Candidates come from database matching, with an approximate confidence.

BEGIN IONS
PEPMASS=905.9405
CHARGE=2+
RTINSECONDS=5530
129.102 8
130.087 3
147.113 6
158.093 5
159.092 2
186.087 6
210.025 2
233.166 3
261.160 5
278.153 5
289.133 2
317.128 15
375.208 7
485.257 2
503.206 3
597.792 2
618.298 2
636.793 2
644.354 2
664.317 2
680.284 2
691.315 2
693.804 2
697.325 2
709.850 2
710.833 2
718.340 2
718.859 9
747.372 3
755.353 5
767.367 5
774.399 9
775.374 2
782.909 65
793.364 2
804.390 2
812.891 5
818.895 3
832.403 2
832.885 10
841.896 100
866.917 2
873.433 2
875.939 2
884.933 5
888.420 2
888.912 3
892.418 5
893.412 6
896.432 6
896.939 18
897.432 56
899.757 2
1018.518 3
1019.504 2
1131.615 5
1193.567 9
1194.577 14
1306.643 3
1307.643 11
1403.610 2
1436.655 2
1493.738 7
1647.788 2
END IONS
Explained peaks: 147.113: y1; 278.153: y2; 1018.518: y8; 1131.615: y9; 644.354: y10²⁺; 782.909: y12²⁺; 680.284: b5; 793.364: b6; 710.833: b11²⁺; 767.367: b12²⁺; 832.885: b13²⁺; 129.102: y1-H2O; 130.087: y1-NH3; 774.399: y12-NH3²⁺; 636.793: b10-NH3²⁺; 1403.610: b11-NH3; 896.939: precursor-H2O²⁺; 897.432: precursor-NH3²⁺
Peptide: MDNYRIPRENMLMK
Chance of being right: 0.99
Runners-up: nothing close
Molecular formula: C76H127N23O22S3
Calculated mass: 1809.8688 Da
Mass error: -1.3 ppm
Intensity explained: 42%
Backbone bonds with an ion: 7 of 13
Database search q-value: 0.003

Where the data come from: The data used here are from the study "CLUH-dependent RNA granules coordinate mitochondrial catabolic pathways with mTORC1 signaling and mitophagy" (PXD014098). Species of origin: Mus musculus. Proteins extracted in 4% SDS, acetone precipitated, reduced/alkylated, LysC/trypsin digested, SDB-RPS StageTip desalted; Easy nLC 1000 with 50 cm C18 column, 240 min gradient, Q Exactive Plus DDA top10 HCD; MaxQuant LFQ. Recorded for this sample: material: primary hepatocytes; genotype: liver-specific Cluh knockout. Digestion enzyme: trypsin. The method of fragmentation was HCD.